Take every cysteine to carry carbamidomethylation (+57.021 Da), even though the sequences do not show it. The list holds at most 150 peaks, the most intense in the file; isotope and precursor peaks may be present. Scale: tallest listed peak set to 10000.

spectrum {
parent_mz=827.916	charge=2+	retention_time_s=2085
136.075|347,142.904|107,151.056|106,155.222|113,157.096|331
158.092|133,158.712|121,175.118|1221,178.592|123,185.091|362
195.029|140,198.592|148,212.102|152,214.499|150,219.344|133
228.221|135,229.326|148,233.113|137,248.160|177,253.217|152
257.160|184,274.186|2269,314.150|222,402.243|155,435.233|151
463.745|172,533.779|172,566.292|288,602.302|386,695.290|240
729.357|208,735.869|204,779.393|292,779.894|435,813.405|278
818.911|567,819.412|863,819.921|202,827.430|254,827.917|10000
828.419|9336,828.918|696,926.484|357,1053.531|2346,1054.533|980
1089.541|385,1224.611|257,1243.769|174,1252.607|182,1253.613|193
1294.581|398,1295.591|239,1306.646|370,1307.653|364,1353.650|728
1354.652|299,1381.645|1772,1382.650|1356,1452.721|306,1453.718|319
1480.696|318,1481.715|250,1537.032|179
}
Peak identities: y1 at 175.118, y2 at 274.186, y4 at 566.292, y5 at 729.357, y8 at 1053.531, y11(2+) at 735.869, y12(2+) at 779.393, b2 at 185.091, b5 at 602.302, b7 at 813.405, b8 at 926.484, b8(2+) at 463.745, b9 at 1089.541, b10 at 1252.607, b11 at 1381.645, b12 at 1480.696, y1-NH3 at 158.092, y2-NH3 at 257.160, y10-NH3 at 1306.646, y11-H2O at 1452.721, y11-NH3 at 1453.718, b3-H2O at 314.150, a2 at 157.096, a10 at 1224.611, a11 at 1353.650, precursor-H2O(2+) at 818.911, precursor-NH3(2+) at 819.412, precursor(2+) at 827.917, PN internal at 212.102, immonium Y at 136.075, y12(2+) M+1 at 779.894, precursor-NH3(2+) M+1 at 819.921, precursor(2+) M+1 at 828.419, precursor(2+) M+2 at 828.918, y8 M+1 at 1054.533, b10 M+1 at 1253.613, y10-NH3 M+1 at 1307.653, a11 M+1 at 1354.652, b11 M+1 at 1382.650
Leading candidate: [Delta:H(2)C(2)]-ASFNRPNLYYEVR
Match probability: 85%
Calculated monoisotopic mass: 1653.8263 Da
Backbone bonds with an ion: 9 of 12
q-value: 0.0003
Protein match: DNA helicase RecQ (Fjoh_0281, A5FNA4)
Observed mass: 1653.817 Da
Order not fixed by the main ion series: F3-R5, P6-N7

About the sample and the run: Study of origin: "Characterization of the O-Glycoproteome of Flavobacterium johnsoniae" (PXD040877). Sample origin: Flavobacterium johnsoniae UW101. Cells fractionated into membrane, soluble and culture fluid; SDS-PAGE, 12 gel bands excised, in-gel trypsin digestion; label-free LC-MS/MS on Orbitrap Fusion Lumos. The sample: strain: UW101; extract: SDS-PAGE gel bands, trypsin digest. The proteins underwent trypsin digestion. The mass spectrometer was Orbitrap Fusion Lumos.